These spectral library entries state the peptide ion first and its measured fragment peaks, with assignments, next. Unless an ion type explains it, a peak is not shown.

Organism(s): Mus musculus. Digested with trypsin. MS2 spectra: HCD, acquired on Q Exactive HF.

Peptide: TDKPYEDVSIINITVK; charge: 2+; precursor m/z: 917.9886
129.102	100	y1-H2O
130.086	6	y1-NH3
136.075	5	imm(Y)
147.112	11	y1
173.128	2	internal-SI-CO
189.086	1	a2
201.122	3	internal-SI
217.080	4	b2
228.133	6	internal-IN
233.128	8	internal-PY-CO
244.128	11	internal-DK
246.180	7	y2
261.121	6	internal-PY
327.165	8	b3-H2O
345.175	5	b3
347.227	12	y3
390.162	6	internal-PYE
442.225	2	b4
460.310	4	y4
505.190	8	internal-PYED
574.354	9	y5
604.259	5	internal-PYEDV
687.434	6	y6
691.287	3	internal-PYEDVS
734.332	2	b6
745.905	4	y13²⁺
800.522	3	y7
809.954	8	y14²⁺
887.552	11	y8
948.433	3	b8
1035.459	1	b9
1101.642	8	y10
1148.539	4	b10
1230.690	10	y11
1261.620	3	b11
1375.668	3	b12
1393.761	6	y12
1490.803	34	y13
Probability correct: 0.99

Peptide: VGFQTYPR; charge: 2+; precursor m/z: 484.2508
120.080	100	imm(F)
129.102	54	a2
136.075	26	imm(Y)
157.096	13	b2
158.092	5	y1-NH3
175.118	21	y1
177.102	17	internal-GF-CO
205.096	8	internal-GF
233.127	9	internal-YP-CO
255.144	17	y2-NH3
261.123	9	internal-YP
272.171	22	y2
276.133	6	internal-FQ
304.163	5	b3
323.669	4	y5-H2O²⁺
435.234	10	y3
536.281	44	y4
646.328	6	y5-H2O
647.312	10	y5-NH3
664.339	24	y5
811.408	10	y6
868.426	36	y7
Probability correct: 0.99

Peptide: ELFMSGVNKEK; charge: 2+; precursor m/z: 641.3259
120.080	94	imm(F)
129.102	26	y1-H2O
130.086	8	y1-NH3
147.112	12	y1
215.138	100	a2
219.078	3	internal-MS
225.121	11	b2-H2O
226.117	13	internal-SGV-H2O
233.164	6	internal-LF-CO
243.131	49	b2
244.130	6	internal-SGV
251.120	23	internal-FM-CO
258.142	7	y2-H2O
261.157	6	internal-LF
276.153	5	y2
279.114	5	internal-FM
358.171	4	internal-SGVN
372.189	22	b3-H2O
375.166	2	internal-MSGV
381.212	2	y7²⁺
390.200	15	b3
404.247	10	y3
446.730	5	y8²⁺
501.265	4	y4-NH3
518.290	14	y4
520.260	7	y9²⁺
617.363	3	y5
632.319	5	precursor-H2O²⁺
674.380	25	y6
744.377	6	y7-NH3
746.347	5	b7-H2O
761.411	67	y7
874.447	2	y8-H2O
875.430	6	y8-NH3
892.451	41	y8
1039.520	36	y9
Probability correct: 0.99

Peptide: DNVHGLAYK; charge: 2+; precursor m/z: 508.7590
129.102	100	y1-H2O
130.086	56	y1-NH3
136.075	65	imm(Y)
147.112	75	y1
202.081	11	a2
213.049	12	b2-NH3
230.076	54	b2
242.149	17	internal-GLA
310.175	21	y2
344.692	15	y6²⁺
379.207	19	internal-HGLA
381.214	11	y3
523.222	15	b5
551.317	19	y5
636.305	18	b6
671.339	12	y6-NH3
688.373	58	y6
707.341	18	b7
Probability correct: 0.99

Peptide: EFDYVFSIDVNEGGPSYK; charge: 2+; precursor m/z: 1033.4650
120.081	32	imm(F)
129.102	21	y1-H2O
136.075	100	imm(Y)
147.112	18	y1
201.122	14	internal-SI
215.102	22	internal-DV
249.123	22	a2
251.102	17	internal-SY
259.107	37	b2-H2O
277.117	18	b2
279.096	24	internal-DY
374.133	65	b3-H2O
378.165	18	internal-DYV
392.142	55	b3
494.260	30	y4
527.211	25	a4
537.196	16	b4-H2O
551.279	32	y5
555.202	21	b4
608.301	45	y6
654.273	12	b5
737.340	19	y7
851.384	33	y8
950.453	28	y9
1065.479	58	y10
1178.563	19	y11
1265.595	55	y12
1412.663	83	y13
Probability correct: 0.99